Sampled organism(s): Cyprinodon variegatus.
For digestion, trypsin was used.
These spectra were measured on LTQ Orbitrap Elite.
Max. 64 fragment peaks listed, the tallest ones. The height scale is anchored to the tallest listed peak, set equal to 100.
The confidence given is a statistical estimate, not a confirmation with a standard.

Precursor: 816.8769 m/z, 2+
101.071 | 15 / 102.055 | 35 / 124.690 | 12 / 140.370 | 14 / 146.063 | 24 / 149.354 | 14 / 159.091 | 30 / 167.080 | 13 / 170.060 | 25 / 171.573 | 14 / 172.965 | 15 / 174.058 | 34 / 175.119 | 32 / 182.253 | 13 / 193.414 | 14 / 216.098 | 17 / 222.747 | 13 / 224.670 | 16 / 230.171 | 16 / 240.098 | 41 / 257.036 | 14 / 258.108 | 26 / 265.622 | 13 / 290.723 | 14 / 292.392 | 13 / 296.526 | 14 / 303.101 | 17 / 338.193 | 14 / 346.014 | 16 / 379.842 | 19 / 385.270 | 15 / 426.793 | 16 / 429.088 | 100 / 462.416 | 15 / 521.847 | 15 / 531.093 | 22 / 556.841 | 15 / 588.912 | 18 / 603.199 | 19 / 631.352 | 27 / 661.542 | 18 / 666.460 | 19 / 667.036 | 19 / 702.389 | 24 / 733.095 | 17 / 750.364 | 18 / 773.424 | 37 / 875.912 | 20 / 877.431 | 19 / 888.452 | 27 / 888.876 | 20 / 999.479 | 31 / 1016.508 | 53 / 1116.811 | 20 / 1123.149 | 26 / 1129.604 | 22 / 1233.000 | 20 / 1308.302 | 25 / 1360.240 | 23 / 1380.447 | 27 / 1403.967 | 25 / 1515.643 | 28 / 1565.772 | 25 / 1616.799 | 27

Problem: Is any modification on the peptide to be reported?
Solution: Yes. The peptide carries the following: acetylation on the N-terminus.

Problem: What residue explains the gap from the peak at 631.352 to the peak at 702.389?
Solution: Measured gap 71.037 versus residue mass 71.037: a match to alanine (A).

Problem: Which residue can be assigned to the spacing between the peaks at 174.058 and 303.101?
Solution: The gap is 129.043, which matches glutamate (E), residue mass 129.043.

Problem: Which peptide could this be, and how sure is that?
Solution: [+42.0106]-MEQWQDAASQQLR - 99%

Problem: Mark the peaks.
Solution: Q immonium (101.071), E immonium (102.055), a1 (146.063), W immonium (159.091), b1 (174.058), y1 (175.119), internal-DAA (258.108), b2 (303.101), y5 (631.352), y6 (702.389), y7 (773.424), y8 (888.452), y9-NH3 (999.479), y9 (1016.508)

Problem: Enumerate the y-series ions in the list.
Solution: y1, y5, y6, y7, y8 and y9.

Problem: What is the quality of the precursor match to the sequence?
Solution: Theoretical m/z = 816.8754, thus error = +1.9 ppm.

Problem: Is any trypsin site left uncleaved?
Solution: Zero missed sites.